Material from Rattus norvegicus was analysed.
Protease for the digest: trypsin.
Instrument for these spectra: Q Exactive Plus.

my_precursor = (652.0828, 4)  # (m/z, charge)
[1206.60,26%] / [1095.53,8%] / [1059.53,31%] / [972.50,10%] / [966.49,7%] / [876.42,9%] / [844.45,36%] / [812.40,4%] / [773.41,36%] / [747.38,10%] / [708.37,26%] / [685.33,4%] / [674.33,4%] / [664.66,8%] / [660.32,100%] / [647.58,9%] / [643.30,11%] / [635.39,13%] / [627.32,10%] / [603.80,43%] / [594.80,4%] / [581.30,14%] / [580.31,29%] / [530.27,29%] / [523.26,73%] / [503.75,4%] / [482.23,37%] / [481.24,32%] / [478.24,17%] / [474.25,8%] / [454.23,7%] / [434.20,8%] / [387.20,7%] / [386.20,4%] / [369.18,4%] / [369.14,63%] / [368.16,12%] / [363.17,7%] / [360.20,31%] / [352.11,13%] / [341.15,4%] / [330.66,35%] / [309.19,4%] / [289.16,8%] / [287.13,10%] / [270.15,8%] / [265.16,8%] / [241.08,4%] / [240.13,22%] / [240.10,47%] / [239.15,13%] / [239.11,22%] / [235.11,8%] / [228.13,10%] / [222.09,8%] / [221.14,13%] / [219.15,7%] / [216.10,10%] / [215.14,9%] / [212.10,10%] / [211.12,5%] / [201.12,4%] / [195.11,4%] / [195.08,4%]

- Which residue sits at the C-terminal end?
  Arginine (R).

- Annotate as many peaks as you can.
  289.16	y(2)
360.20	y(3)
523.26	y(4)
660.32	y(5)
330.66	y(5)++
773.41	y(6)
387.20	y(6)++
844.45	y(7)
972.50	y(8)
1059.53	y(9)
530.27	y(9)++
1206.60	y(10)
603.80	y(10)++
747.38	y(13)++
876.42	y(15)++
627.32	y(16)+++
643.30	y(5)-NH3
478.24	y(8)-NH3++
594.80	y(10)-H2O++
239.11	b(2)-H2O
240.10	b(2)-NH3
368.16	b(3)-H2O
369.14	b(3)-NH3
481.24	b(4)-H2O
482.23	b(4)-NH3
580.31	b(5)-H2O
581.30	b(5)-NH3
708.37	b(6)-H2O
966.49	b(8)-NH3
1095.53	b(9)-NH3
647.58	precursor-H2O++++
201.12	TV internal
216.10	SQ internal
228.13	VQ internal
235.11	FS internal
287.13	SQA internal
363.17	FSQ internal
386.20	QKE internal
434.20	FSQA internal

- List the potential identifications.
  * QQELVQKEESTVFSQAIHYANR, 0.99

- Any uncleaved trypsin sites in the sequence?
  1 left uncut: after K7.